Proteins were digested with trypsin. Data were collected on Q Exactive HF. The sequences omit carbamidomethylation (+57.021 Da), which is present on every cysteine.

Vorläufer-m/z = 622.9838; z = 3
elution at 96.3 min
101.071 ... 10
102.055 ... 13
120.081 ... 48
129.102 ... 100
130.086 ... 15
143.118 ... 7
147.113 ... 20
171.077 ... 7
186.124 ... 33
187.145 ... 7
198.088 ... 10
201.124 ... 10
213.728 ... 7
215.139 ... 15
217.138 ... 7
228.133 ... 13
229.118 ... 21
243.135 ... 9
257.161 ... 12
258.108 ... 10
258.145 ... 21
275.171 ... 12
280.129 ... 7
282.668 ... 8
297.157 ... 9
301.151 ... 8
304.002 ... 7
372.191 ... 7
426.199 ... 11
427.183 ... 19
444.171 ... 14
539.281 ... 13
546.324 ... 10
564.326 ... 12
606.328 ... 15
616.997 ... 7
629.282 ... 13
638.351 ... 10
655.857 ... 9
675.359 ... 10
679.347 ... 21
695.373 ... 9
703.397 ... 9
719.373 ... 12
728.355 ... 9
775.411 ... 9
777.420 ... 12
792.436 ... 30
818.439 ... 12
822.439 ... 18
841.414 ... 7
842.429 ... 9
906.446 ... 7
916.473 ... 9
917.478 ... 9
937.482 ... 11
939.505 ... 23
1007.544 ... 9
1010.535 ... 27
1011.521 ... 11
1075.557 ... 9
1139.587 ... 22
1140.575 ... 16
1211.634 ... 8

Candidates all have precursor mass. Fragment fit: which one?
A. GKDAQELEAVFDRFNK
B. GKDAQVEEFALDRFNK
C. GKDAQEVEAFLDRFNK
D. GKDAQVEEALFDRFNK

Option C. Matching the b and y ions to the spectrum gives 9 for A, 12 for B, 14 for C and 12 for D.

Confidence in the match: 0.99
Annotated peaks:
147.113: y1
564.326: y4
282.668: y4^2
679.347: y5
792.436: y6
939.505: y7
1010.535: y8
1139.587: y9
841.414: y14^2
186.124: b2
301.151: b3
372.191: b4
629.282: b6
728.355: b7
129.102: y1-H2O
130.086: y1-NH3
775.411: y6-NH3
444.171: internal-DAQE
101.071: Q immonium
102.055: E immonium
120.081: F immonium